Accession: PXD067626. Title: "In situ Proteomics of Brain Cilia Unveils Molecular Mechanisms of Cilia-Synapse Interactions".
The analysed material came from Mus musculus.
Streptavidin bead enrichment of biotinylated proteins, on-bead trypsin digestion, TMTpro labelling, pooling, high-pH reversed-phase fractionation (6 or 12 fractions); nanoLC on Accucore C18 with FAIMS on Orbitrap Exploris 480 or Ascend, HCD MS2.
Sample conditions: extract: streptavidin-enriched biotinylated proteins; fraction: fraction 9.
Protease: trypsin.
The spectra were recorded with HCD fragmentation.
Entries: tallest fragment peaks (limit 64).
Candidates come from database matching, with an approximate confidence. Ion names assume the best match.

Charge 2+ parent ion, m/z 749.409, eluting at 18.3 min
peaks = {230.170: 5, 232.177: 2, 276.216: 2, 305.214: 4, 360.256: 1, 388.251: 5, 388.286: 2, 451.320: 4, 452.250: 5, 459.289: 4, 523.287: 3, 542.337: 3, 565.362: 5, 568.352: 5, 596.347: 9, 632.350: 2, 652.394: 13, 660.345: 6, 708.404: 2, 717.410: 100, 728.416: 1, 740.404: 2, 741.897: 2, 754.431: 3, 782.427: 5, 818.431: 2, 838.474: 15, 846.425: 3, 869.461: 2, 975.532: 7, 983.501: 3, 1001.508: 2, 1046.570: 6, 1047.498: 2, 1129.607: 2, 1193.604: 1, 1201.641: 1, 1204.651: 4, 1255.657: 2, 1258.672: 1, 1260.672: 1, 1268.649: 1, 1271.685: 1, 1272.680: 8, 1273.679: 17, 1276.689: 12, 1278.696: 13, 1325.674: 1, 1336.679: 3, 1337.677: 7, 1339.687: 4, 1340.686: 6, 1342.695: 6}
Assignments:
mz,ion
451.320,y1 +K[TMTpro]
565.362,y2 +N
652.394,y3 +S
838.474,y4 +W
975.532,y5 +H
1046.570,y6 +A
452.250,b1 +[TMTpro]-M[Oxidation]
523.287,b2 +A
660.345,b3 +H
846.425,b4 +W
1047.498,b6 +SN
459.289,b2-64
596.347,b3-64
782.427,b4-64
869.461,b5-64
983.501,b6-64
632.350,a3
818.431,a4
717.410,p-64^2
740.404,p-18^2
305.214,tag ion
Proposed sequence: [TMTpro]-M[Oxidation]AHWSNK[TMTpro]
Reliability: 0.99
Modified residues: a TMTpro tag on the N-terminus, oxidation on M1 and a TMTpro tag on K7
Calculated mass: 1496.8055 Da
Explained intensity: 61%
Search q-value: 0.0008
Precursor neutral mass: 1496.803 Da